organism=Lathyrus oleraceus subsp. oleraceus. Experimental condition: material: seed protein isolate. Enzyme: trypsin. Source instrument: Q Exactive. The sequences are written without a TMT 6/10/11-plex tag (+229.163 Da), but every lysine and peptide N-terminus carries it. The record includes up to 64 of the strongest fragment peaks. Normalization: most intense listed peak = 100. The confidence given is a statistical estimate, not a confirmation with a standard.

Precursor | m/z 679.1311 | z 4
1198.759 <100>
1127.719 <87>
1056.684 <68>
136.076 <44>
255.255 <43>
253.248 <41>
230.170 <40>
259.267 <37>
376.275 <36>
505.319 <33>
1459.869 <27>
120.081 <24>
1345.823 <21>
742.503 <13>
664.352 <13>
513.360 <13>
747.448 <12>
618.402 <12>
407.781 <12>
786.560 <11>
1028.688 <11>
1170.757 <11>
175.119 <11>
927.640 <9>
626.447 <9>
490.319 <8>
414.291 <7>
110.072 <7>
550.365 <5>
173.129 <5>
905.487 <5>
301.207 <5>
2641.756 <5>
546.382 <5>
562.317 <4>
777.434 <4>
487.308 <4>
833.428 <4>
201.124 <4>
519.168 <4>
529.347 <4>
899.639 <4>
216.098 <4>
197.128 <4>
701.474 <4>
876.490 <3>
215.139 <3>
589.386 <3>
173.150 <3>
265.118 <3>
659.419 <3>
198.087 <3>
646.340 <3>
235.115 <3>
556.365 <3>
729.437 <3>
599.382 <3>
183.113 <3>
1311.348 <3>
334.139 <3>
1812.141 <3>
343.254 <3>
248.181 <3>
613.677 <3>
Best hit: KNILEAAFNTNYEEIEK (prob. 99%)
Calculated mass: 2712.4943 Da | Error: +0.4 ppm | Intensity explained: 65% | Bonds covered: 13 of 16 | Measured neutral mass: 2712.495 Da | Peptide ends: one end was not made by the enzyme | Order taken from the database: K1-N2, T10-Y12
Fragment ions: 1198.76: b7; 1127.72: b6; 1056.68: b5; 136.08: immonium Y; 230.17: tag ion; 376.28: y1; 505.32: y2; 1459.87: b9; 120.08: immonium F; 1345.82: b8; 747.45: y4; 618.40: y3; 407.78: b3(2+); 786.56: a3; 1028.69: a5; 1170.76: a7; 927.64: b4; 487.31: y2-H2O; 899.64: a4; 216.10: int. NT; 701.47: b2; 876.49: y5; 198.09: int. NT-H2O; 729.44: y4-H2O